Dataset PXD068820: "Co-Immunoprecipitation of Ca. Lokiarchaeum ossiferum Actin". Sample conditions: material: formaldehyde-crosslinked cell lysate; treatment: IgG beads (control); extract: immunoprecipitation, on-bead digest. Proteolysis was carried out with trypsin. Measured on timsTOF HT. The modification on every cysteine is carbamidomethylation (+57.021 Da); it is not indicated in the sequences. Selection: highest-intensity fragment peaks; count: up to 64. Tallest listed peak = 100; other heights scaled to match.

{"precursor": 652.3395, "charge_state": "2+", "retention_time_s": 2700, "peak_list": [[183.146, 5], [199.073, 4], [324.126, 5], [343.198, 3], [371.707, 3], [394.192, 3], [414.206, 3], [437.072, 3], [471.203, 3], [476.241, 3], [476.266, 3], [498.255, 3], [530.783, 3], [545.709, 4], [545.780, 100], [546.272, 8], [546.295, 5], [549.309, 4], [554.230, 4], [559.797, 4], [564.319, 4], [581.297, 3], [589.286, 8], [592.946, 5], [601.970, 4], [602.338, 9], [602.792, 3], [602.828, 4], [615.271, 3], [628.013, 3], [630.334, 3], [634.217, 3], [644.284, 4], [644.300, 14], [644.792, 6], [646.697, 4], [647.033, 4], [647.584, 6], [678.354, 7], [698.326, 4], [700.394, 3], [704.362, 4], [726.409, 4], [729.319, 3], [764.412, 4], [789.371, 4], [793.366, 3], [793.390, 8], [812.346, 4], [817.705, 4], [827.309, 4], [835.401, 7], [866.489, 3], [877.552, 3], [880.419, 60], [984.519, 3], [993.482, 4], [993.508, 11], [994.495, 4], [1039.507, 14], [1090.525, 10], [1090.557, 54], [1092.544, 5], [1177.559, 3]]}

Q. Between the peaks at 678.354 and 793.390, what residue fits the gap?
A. The separation is 115.036, consistent with aspartate (D) at residue mass 115.027.

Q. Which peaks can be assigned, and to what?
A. 545.78 = y9++; 549.31 = y4; 678.35 = y5; 793.39 = y6; 880.42 = y7; 993.51 = y8; 1090.56 = y9

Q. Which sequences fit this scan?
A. NVPISDELFNR
ID confidence: 99%
Other contenders: none close